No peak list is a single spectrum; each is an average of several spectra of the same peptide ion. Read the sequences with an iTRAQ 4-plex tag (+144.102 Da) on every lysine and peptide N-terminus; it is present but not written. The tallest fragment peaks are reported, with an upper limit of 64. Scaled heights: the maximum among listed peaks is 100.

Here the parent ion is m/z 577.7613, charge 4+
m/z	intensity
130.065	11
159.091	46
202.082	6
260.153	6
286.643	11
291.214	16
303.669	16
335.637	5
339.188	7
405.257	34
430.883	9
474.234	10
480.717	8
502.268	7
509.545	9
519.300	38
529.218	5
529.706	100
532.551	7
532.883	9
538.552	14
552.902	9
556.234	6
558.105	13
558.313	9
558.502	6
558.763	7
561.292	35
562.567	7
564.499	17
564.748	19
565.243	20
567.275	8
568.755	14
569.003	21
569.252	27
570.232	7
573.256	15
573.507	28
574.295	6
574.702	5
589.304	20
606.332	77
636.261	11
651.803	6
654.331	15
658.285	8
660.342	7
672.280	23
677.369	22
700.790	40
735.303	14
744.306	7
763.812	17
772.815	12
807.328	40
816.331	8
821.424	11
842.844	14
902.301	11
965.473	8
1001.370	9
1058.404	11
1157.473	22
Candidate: RSS(ph)DSWDVWGSGSASNNK (low, 50%) / RS(ph)SDSWDVWGSGSASNNK (very low, 35%) / RSSDS(ph)WDVWGSGSASNNK (very low, 15%)
Positional isomers that this scan does not fully resolve.
Species: Mus musculus
Ion assignments (first sequence):
130.065	11	?
159.091	46	immonium W
202.082	6	int SN
260.153	6	y_3 2+
286.643	11	?
291.214	16	y_1
303.669	16	y_4 2+
335.637	5	b_4 2+
339.188	7	y_5 2+
405.257	34	y_2
430.883	9	?
474.234	10	y_9-H2O 2+
480.717	8	b_7-H3PO4 2+
502.268	7	y_3-NH3
509.545	9	?
519.300	38	y_3
529.218	5	?
529.706	100	b_7 2+
532.551	7	?
532.883	9	?
538.552	14	?
552.902	9	?
556.234	6	?
558.105	13	?
558.313	9	?
558.502	6	?
558.763	7	?
561.292	35	?
562.567	7	?
564.499	17	?
564.748	19	?
565.243	20	?
567.275	8	y_10-H2O 2+
568.755	14	?
569.003	21	?
569.252	27	?
570.232	7	b_8-H2O 2+
573.256	15	prec-H2O 4+
573.507	28	prec-NH3 4+
574.295	6	?
574.702	5	?
589.304	20	y_4-NH3
606.332	77	y_4
636.261	11	?
651.803	6	b_10-H3PO4 2+
654.331	15	?
658.285	8	?
660.342	7	y_5-NH3
672.280	23	b_9 2+
677.369	22	y_5
700.790	40	b_10 2+
735.303	14	b_11-H2O 2+
744.306	7	b_11 2+
763.812	17	b_12-H2O 2+
772.815	12	b_12 2+
807.328	40	b_13-H2O 2+
816.331	8	b_13 2+
821.424	11	y_7
842.844	14	b_14-H2O 2+
902.301	11	?
965.473	8	y_9
1001.370	9	?
1058.404	11	b_7
1157.473	22	b_8

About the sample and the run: Sample source (organism): Mus musculus. Tandem mass spectra were obtained by HCD.